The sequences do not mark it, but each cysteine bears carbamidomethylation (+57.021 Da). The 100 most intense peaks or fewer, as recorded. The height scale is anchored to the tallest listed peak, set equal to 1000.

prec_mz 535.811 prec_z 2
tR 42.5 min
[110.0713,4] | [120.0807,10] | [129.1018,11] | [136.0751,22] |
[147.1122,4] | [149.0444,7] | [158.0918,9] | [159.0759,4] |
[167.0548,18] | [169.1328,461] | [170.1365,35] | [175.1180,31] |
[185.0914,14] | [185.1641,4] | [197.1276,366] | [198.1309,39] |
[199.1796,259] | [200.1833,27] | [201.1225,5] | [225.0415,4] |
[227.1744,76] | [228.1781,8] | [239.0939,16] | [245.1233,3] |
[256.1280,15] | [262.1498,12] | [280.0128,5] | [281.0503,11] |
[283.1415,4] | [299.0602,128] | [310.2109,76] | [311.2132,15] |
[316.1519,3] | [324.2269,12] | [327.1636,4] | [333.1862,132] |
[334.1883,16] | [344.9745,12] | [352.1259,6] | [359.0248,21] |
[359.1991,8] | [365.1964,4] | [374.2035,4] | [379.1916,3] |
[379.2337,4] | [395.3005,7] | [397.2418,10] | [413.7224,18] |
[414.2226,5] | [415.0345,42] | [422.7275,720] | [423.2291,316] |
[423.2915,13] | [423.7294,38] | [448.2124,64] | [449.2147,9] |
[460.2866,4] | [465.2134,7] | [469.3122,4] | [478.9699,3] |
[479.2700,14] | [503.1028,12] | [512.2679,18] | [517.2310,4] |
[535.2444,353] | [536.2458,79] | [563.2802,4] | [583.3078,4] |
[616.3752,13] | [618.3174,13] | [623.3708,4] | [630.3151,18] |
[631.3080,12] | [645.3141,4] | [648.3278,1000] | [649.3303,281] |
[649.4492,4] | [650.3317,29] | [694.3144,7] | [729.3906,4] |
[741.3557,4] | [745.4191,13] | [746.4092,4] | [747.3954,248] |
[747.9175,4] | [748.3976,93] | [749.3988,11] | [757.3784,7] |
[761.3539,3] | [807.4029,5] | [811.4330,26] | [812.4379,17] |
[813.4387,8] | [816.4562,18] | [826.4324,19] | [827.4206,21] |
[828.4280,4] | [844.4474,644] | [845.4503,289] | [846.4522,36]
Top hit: LLPVLSDASR
Confidence in the match: firm
Other possibilities: none in contention
Modified residues: none
Theoretical neutral mass: 1069.6132 Da
Matched intensity: 85%
Bonds covered: 8 of 9
Source protein: Lactosylceramide 4-alpha-galactosyltransferase (A4GALT, Q9NPC4)
Position in protein: 170-179
Identified fragments: 648.33 = y6+, 422.73 = y8++, 844.45 = y8+, 169.13 = internal-PV-CO, 197.13 = internal-PV, 423.23 = y8++ iso1, 845.45 = y8+ iso1, 649.33 = y6+ iso1, 199.18 = a2+, 747.40 = y7+, 333.19 = y3+, 748.40 = y7+ iso1, 310.21 = internal-LPV, 227.17 = b2+, 448.21 = y4+, 198.13 = internal-PV iso1, 423.73 = y8++ iso2, 846.45 = y8+ iso2, 170.14 = internal-PV-CO iso1, 175.12 = y1+, 650.33 = y6+ iso2, 200.18 = a2+ iso1, 827.42 = y8-NH3+, 826.43 = y8-H2O+, 413.72 = y8-H2O++, 512.27 = internal-PVLSD, 630.32 = y6-H2O+, 334.19 = y3+ iso1, 311.21 = internal-LPV iso1, 479.27 = y9++, 423.29 = b4+, 324.23 = b3+, 262.15 = y2+, 749.40 = y7+ iso2, 397.24 = internal-PVLS, 158.09 = y1-NH3+, 449.21 = y4+ iso1, 228.18 = b2+ iso1, 395.30 = a4+, 414.22 = y8-H2O++ iso1, 201.12 = internal-LS, 159.08 = internal-AS, 517.23 = y5-H2O+, 583.31 = internal-PVLSDA, 365.20 = y7-H2O++, 729.39 = y7-H2O+, 828.43 = y8-NH3+ iso1, 374.20 = y7++, 245.12 = y2-NH3+, 316.15 = y6-NH3++

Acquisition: The sample derives from Homo sapiens. The data were collected using HCD fragmentation.